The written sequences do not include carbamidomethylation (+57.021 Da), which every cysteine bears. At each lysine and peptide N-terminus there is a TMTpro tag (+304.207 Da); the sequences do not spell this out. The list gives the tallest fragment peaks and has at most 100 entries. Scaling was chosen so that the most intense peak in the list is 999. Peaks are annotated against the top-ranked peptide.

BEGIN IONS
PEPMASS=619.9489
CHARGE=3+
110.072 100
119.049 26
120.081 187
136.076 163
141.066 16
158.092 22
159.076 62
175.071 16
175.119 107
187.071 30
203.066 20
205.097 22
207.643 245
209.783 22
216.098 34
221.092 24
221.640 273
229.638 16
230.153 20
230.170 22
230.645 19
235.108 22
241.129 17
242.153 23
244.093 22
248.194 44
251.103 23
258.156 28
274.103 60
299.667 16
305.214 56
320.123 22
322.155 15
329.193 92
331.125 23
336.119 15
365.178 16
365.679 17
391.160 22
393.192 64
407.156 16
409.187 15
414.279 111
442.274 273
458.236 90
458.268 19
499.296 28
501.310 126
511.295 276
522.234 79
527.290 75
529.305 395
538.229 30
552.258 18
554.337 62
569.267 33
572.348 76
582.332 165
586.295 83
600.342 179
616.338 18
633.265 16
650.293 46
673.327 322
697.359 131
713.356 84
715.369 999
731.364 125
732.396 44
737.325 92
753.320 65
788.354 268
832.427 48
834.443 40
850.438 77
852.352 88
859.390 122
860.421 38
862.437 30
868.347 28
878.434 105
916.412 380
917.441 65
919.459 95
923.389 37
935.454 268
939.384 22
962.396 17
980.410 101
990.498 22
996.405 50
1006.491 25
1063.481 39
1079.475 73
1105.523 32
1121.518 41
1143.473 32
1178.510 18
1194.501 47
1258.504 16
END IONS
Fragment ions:
175.119  y1+ +R
409.187  y3+ +AM(diox)
205.097  y3++
538.229  y4+ +E
753.320  y6+ +SQ
868.347  y7+ +D
939.384  y8+ +A
996.405  y9+ +G
1143.473  y10+ +F
1258.504  y11+ +D
442.274  b1+ +H
221.640  b1++
529.305  b2+ +S
600.342  b3+ +A
715.369  b4+ +D
862.437  b5+ +F
919.459  b6+ +G
990.498  b7+ +A
1105.523  b8+ +D
158.092  y1-NH3+
511.295  b2-H2O+
582.332  b3-H2O+
697.359  b4-H2O+
414.279  a1+
501.310  a2+
572.348  a3+
834.443  a5+
141.066  internal SA-H2O
159.076  internal SA
175.071  internal DS-CO
187.071  internal AD
203.066  internal DS
216.098  internal SQ
244.093  internal GAD
274.103  internal SAD
320.123  internal DFG
331.125  internal DSQ
391.160  internal ADFG
110.072  imm(H)
120.081  imm(F)
305.214  cleaved tag
Top candidate: HSADFGADSQEAM(diox)R
Certainty: probable
Modifications: dioxidation on M13
Precursor mass error: -1.9 ppm
Cleavages seen: 11 of 13
Protein: Myoglobin (MB, A0A9F2N9H4)

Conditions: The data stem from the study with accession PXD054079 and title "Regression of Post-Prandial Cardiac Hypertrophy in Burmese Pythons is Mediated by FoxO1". The sample under study is from Python bivittatus. Experimental condition: material: heart ventricle tissue; mixed: pooled feeding timepoints (TMT multiplex). Protein digestion was performed with trypsin. For these measurements the instrument was Q Exactive HF-X. Where isotope peaks gave a fragment's charge, it was converted to its singly charged m/z.